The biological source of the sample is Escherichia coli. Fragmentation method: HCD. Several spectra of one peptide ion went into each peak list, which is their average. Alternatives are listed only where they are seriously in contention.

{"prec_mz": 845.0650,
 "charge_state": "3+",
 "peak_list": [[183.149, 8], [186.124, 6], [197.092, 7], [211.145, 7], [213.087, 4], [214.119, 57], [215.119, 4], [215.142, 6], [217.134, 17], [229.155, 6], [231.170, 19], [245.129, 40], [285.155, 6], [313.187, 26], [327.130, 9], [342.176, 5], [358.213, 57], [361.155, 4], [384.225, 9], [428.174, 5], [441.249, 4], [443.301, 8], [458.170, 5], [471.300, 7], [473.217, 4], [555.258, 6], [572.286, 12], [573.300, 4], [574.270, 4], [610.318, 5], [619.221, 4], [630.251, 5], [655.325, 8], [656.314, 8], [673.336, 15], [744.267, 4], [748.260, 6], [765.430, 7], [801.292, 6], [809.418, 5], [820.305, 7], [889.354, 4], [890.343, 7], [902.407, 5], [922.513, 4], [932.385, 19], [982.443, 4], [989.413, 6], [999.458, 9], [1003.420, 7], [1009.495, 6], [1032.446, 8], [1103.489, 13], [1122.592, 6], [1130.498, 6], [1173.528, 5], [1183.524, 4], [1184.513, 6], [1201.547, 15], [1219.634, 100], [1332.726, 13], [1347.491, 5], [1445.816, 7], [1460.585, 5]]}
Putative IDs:
1. VNVAGMTPDNMAPLC(+305.07)EAIVAVL (prob. 0.90)
Chemical formula: C106H177N27O36S4
Share of listed intensity explained: 38%
Cleavages seen: 9 of 21
Protein match: Aspartate aminotransferase (aspC, P00509)
Protein positions: 375-396
Protein's organism: Escherichia coli
Order taken from the database: V1-N2, P8-N10, A12-A20, V21-L22
Fragment annotation:
214.119,b2
313.187,b3
231.170,y2
932.385,int PLC(+305.07)EAI
673.336,b7
572.286,b6
327.130,int PDN
384.225,b4
999.458,b10
656.314,b7-NH3
655.325,b7-H2O
197.092,b2-NH3
555.258,b6-NH3
1130.498,b11
1184.513,b12-NH3
186.124,a2
748.260,int PLC(+305.07)E
285.155,int NVA
428.174,int TPDN
458.170,int PDNM
342.176,int NVAG
619.221,int PLC(+305.07)
215.119,b2 13C
1183.524,b12-H2O
361.155,int AGMT
441.249,b5